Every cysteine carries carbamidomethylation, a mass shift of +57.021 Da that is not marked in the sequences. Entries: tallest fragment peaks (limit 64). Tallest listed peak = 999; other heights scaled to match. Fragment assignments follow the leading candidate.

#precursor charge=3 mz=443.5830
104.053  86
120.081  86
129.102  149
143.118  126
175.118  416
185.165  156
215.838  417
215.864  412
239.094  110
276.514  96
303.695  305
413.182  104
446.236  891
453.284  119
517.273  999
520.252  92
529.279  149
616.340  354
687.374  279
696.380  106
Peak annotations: 175.118 -> y_1 +R, 446.236 -> y_4 +GVD, 517.273 -> y_5 +A, 616.340 -> y_6 +V, 687.374 -> y_7 +A, 529.279 -> b_5, 696.380 -> b_7-NH3, 185.165 -> a_2, 104.053 -> imm. M
Candidates, best first:
1. LVANMLAVAGVDR (0.99)
Theoretical neutral mass: 1327.7282 Da
Bonds covered: 6 of 12
Protein match: Ribose-phosphate pyrophosphokinase 1 (prs1, Q8DWM2)
Organism: Streptococcus mutans
Measured neutral mass: 1327.727 Da

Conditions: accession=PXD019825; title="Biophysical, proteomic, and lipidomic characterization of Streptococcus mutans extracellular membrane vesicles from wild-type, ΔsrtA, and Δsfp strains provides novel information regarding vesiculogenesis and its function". Origin (species): Streptococcus mutans serotype C. Recorded for this sample: material: cytoplasmic membrane; medium: Terleckyj defined medium; genotype: sfp deletion. Enzyme used for proteolysis: trypsin. Recorded on Q Exactive HF.